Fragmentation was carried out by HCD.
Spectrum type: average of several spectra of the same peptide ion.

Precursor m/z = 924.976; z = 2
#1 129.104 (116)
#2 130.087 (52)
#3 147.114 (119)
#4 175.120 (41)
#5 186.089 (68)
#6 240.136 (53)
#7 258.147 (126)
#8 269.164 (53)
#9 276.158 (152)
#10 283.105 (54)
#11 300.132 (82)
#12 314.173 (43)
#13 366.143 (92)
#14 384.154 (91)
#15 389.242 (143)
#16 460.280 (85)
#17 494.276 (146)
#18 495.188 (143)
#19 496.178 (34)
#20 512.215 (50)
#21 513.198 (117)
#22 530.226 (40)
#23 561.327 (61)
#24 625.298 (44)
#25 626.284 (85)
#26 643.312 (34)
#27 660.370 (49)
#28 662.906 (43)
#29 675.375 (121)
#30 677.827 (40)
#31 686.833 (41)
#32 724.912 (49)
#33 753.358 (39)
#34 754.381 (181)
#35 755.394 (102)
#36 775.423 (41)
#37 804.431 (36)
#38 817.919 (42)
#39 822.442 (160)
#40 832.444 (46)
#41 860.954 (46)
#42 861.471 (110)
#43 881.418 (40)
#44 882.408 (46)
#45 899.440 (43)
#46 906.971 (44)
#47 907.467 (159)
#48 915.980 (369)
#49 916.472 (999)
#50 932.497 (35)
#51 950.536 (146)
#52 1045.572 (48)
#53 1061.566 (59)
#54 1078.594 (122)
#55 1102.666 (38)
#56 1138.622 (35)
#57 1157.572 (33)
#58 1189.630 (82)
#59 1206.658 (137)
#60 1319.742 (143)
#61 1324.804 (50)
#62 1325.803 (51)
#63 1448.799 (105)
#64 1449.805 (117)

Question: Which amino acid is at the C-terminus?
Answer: K = lysine.

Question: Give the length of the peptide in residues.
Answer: Residues: 16.

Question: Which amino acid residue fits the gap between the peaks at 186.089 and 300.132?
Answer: The gap comes to 114.043. The residue that fits is asparagine (N), residue mass 114.043.

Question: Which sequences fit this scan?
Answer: QGNTELQQKFNTALEK [near certain]

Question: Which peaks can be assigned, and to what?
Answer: y1 147.114, y2 276.158, y3 389.242, y4 460.280, y5 561.327, y6 675.375, y7 822.442, y8 950.536, y9 1078.594, y10 1206.658, y11 1319.742, y11++ 660.370, y12 1448.799, y13++ 775.423, y14++ 832.444, y15++ 860.954, b2 186.089, b3 300.132, b5 530.226, b6 643.312, b8 899.440, y1-H2O 129.104, y1-NH3 130.087, y2-H2O 258.147, y7-H2O 804.431, y9-NH3 1061.566, y10-NH3 1189.630, b3-NH3 283.105, b4-NH3 384.154, b5-H2O 512.215, b5-NH3 513.198, b6-H2O 625.298, b6-NH3 626.284, b7-H2O 753.358, b8-H2O 881.418, b8-NH3 882.408, b10-NH3 1157.572, b12-NH3++ 686.833, prec-H2O++ 915.980, prec-NH3++ 916.472, internal ALE 314.173, y12 M+1 1449.805

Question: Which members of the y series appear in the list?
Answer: y1, y2, y3, y4, y5, y6, y7, y8, y9, y10, y11, y12, y13, y14 and y15.

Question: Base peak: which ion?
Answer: m/z 916.472 is assigned as prec-NH3++, that is, the whole peptide after loss of ammonia.